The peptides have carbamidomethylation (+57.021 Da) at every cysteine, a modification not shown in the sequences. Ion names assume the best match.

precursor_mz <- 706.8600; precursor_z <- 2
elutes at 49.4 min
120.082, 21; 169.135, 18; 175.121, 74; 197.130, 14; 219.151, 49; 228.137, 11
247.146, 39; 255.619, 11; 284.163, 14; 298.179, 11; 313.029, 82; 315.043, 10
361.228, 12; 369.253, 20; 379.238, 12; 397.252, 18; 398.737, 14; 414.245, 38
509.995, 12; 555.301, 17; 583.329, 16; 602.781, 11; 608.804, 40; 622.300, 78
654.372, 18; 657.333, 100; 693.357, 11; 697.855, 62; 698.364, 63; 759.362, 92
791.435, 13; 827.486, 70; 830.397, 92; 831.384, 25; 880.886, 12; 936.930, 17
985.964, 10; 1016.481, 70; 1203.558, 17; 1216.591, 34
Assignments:
175.121: y1 +R
622.300: y5
759.362: y6 +H
830.397: y7 +A
1016.481: y8 +W
1216.591: y10 +SL
608.804: y10++
657.333: y11++ +P
197.130: b2 +VP
284.163: b3 +S
397.252: b4 +L
583.329: b5 +W
654.372: b6 +A
791.435: b7 +H
379.238: b4-H2O
169.135: a2
369.253: a4
697.855: p-H2O++
298.179: int PSL
555.301: int PSLWA
120.082: immonium F
Putative IDs:
* VPSLWAHGFQDR [99%]
Mods: none; Monoisotopic mass: 1411.6997 Da; Error: +4.1 ppm; Matched intensity: 62%; From protein: Beta-crystallin B3 (CRYBB3, P26998); Taxon: Homo sapiens; Neutral mass: 1411.705 Da

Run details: Derived from Homo sapiens. Spectra were acquired by HCD fragmentation.